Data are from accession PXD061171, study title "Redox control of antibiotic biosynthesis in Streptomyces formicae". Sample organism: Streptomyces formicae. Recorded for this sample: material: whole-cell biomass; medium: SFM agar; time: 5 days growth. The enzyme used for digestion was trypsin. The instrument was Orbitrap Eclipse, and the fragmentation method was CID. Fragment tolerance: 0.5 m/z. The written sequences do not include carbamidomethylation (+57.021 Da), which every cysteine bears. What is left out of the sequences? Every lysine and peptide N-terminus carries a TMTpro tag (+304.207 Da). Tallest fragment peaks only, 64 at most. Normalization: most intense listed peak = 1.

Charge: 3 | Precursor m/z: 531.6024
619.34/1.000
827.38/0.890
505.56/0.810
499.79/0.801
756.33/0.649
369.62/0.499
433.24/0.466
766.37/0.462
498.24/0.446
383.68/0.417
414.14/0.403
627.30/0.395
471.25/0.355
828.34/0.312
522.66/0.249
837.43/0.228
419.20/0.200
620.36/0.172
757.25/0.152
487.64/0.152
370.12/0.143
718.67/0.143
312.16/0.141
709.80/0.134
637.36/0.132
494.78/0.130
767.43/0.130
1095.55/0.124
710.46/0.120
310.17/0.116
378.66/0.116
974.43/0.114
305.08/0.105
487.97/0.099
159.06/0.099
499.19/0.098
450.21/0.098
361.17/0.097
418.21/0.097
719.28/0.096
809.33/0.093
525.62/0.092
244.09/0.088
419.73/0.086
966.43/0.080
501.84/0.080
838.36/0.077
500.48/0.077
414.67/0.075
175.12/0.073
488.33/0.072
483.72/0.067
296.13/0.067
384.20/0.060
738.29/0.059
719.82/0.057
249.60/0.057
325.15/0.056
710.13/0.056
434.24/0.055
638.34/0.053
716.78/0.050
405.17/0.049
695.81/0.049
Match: QWFAEEWHR
Reliability: secure
Calculated mass: 1591.7857 Da; Precursor mass error: -0.2 ppm; Bond coverage: 8 of 8; Source protein: DNA ligase (ligA, A0A291QFV7); Position in protein: 605-613; Taxon: Streptomyces formicae; Precursor neutral mass: 1591.785 Da
Identified fragments: 619.34 -> b2 | 827.38 -> y6 | 756.33 -> y5 | 433.24 -> b1 | 766.37 -> b3 | 498.24 -> y3 | 383.68 -> b3^2 | 414.14 -> y6^2 | 627.30 -> y4 | 828.34 -> y6 iso1 | 837.43 -> b4 | 419.20 -> b4^2 | 620.36 -> b2 iso1 | 757.25 -> y5 iso1 | 487.64 -> y7^2 | 312.16 -> y2 | 709.80 -> b8^2 | 767.43 -> b3 iso1 | 1095.55 -> b6 | 310.17 -> b2^2 | 378.66 -> y5^2 | 974.43 -> y7 | 159.06 -> immonium W | 499.19 -> y3 iso1 | 809.33 -> y6-H2O | 525.62 -> precursor-H2O^3 | 966.43 -> b5 | 838.36 -> b4 iso1 | 175.12 -> y1 | 483.72 -> b5^2 | 249.60 -> y3^2 | 434.24 -> b1 iso1